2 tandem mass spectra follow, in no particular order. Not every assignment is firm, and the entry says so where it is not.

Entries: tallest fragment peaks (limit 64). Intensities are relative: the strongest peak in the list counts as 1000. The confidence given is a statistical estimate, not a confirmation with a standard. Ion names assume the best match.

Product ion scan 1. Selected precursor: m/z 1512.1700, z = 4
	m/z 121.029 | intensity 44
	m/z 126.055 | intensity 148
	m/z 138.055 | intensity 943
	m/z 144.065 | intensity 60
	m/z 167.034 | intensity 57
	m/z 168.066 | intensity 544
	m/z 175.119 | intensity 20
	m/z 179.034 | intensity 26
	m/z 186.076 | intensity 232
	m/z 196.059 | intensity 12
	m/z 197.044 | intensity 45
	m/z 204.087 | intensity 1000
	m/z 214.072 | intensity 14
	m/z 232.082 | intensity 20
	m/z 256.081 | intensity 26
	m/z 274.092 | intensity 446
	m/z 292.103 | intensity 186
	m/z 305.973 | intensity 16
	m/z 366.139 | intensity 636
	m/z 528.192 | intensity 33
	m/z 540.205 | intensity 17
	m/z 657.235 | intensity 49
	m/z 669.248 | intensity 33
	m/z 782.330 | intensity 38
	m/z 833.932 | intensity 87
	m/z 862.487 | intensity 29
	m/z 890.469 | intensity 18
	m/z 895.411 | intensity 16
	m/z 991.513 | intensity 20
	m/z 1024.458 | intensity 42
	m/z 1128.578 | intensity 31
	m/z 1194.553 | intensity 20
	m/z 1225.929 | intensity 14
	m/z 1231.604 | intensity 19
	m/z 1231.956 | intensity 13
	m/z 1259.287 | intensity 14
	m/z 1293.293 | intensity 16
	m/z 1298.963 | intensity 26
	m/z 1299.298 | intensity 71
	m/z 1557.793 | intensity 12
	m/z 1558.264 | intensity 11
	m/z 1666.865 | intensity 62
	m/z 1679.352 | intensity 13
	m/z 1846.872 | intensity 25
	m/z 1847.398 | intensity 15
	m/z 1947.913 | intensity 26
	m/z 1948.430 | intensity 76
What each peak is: no assignments
ID: none found

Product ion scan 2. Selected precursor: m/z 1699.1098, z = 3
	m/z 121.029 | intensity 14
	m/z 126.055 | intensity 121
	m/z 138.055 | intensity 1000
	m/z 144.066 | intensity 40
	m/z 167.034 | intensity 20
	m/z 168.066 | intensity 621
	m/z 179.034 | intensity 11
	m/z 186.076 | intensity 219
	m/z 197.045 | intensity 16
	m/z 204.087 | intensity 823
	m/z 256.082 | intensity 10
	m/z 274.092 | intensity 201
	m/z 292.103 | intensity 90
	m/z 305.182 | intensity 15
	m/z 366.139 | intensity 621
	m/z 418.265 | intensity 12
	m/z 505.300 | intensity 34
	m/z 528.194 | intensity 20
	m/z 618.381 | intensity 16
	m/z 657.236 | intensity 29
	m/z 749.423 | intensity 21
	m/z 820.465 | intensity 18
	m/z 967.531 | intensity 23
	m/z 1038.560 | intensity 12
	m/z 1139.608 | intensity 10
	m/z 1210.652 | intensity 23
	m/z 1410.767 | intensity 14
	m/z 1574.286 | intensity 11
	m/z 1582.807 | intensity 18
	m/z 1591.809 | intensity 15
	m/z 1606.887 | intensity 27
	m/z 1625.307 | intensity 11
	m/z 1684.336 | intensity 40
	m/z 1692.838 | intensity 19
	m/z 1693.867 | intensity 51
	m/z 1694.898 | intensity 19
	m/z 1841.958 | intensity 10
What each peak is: no assignments
ID: no confident match

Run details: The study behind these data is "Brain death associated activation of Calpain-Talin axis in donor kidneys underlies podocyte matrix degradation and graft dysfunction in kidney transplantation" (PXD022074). The sample analysed here came from Homo sapiens. The protease here was trypsin. Measured on Q Exactive HF.